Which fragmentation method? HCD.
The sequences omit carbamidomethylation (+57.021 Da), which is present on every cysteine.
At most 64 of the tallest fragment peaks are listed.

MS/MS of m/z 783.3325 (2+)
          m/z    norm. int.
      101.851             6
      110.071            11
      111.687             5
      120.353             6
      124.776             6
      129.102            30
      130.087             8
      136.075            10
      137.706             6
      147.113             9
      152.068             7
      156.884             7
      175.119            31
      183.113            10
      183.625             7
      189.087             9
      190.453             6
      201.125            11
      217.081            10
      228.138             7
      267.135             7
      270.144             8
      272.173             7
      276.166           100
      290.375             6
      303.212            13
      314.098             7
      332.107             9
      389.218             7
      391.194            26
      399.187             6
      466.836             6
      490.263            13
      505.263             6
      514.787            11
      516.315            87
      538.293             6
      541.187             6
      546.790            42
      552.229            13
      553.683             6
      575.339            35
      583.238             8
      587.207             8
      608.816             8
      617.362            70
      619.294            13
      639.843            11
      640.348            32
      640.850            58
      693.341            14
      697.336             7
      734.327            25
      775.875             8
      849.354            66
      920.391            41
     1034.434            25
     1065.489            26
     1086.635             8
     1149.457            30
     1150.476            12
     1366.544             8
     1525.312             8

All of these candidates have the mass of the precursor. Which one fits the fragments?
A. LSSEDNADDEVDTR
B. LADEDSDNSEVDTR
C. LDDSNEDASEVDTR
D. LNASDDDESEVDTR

A

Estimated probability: 0.99
Assigned peaks: y1 = 175.119; b2-H2O = 183.113; b2 = 201.125; b3-H2O = 270.144; y2 = 276.166; SED-H2O internal = 314.098; SED internal = 332.107; y3 = 391.194; b4-H2O = 399.187; y4 = 490.263; y5 = 619.294; y6 = 734.327; y7 = 849.354; y8 = 920.391; y9 = 1034.434; y10 = 1149.457